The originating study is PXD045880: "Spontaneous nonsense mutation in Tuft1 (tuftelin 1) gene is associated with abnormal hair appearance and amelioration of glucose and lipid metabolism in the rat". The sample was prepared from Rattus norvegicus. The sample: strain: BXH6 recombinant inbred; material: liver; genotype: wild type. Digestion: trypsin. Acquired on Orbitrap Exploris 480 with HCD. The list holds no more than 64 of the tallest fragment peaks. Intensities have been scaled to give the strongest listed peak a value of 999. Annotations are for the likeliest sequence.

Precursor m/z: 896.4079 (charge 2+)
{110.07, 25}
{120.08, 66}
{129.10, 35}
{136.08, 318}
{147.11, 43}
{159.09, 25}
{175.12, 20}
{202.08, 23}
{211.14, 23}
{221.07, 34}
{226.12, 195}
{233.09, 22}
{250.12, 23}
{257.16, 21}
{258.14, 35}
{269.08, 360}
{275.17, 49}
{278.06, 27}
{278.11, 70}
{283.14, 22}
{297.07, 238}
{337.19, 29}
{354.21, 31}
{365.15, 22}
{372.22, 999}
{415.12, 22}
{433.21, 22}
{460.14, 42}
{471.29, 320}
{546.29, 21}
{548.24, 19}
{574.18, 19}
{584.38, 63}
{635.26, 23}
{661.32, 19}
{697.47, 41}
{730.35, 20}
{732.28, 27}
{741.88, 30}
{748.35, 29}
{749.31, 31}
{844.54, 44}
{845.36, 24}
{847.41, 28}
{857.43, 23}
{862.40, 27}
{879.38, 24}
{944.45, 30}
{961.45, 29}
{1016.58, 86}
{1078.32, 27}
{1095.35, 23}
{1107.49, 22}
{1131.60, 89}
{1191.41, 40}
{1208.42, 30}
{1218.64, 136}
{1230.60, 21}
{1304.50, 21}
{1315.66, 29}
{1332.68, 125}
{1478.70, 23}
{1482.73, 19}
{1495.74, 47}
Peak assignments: 147.11 y1 +K | 275.17 y2 +Q | 372.22 y3 +P | 471.29 y4 +V | 584.38 y5 +I | 697.47 y6 +L | 1016.58 y9 +GDF | 1131.60 y10 +D | 1218.64 y11 +S | 1332.68 y12 +N | 1495.74 y13 +Y | 297.07 b2 +C[Methylthio]F | 460.14 b3 +Y | 574.18 b4 +N | 1095.35 b9 | 129.10 y1-H2O | 257.16 y2-H2O | 258.14 y2-NH3 | 354.21 y3-H2O | 1315.66 y12-NH3 | 1078.32 b9-NH3 | 1191.41 b10-NH3 | 1304.50 b11-NH3 | 269.08 a2 | 202.08 NS internal | 226.12 PQ internal | 250.12 YN-CO internal | 278.11 YN internal | 365.15 YNS internal | 433.21 GDFL internal | 120.08 immonium F | 136.08 immonium Y
Top hit: C[Methylthio]FYNSDGDFLIVPQK, probability 99%
Chemical formula: C81H118N18O24S2
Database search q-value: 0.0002
From protein: Homogentisate 1,2-dioxygenase (Hgd, A6IR88)
Organism: Rattus norvegicus
Measured neutral mass: 1790.801 Da
Order taken from the database: C1-F2, G7-F9